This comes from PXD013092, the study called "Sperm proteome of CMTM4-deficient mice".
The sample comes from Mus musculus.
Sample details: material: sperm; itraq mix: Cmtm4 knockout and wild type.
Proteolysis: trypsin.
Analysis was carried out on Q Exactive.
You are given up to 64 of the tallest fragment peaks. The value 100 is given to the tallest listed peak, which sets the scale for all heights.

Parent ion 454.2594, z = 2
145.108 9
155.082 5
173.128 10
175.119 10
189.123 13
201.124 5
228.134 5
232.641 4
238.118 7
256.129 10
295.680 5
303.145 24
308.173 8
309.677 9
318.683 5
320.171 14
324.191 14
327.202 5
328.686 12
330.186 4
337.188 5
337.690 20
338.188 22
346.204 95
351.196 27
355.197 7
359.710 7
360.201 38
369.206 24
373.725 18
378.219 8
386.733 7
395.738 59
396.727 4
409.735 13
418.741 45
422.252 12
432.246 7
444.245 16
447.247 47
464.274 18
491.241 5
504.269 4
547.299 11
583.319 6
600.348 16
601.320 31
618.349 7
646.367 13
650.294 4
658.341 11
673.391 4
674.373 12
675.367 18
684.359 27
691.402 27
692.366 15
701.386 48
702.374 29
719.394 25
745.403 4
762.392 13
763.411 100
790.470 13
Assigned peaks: 189.123 is y2 +VA, 444.245 is y5 +PGT, 600.348 is y6 +R, 308.173 is b1 +(itraq4)-Y, 464.274 is b2 +R, 618.349 is b4 +PG, 309.677 is b4++, 719.394 is b5 +T, 360.201 is b5++, 409.735 is b6++ +V, 583.319 is y6-NH3, 447.247 is b2-NH3, 601.320 is b4-NH3, 701.386 is b5-H2O, 702.374 is b5-NH3, 351.196 is b5-H2O++, 691.402 is a5, 238.118 is internal PGT-H2O, 256.129 is internal PGT, 355.197 is internal PGTV, 145.108 is tag ion
ID: (itraq4)-YRPGTVA (probable)
Modified residues: an iTRAQ 4-plex tag on the N-terminus; Formula: C38[13C]3H66N11[15N]O11; Calculated monoisotopic mass: 906.5045 Da; Bonds covered: 5 of 6; Observed mass: 906.504 Da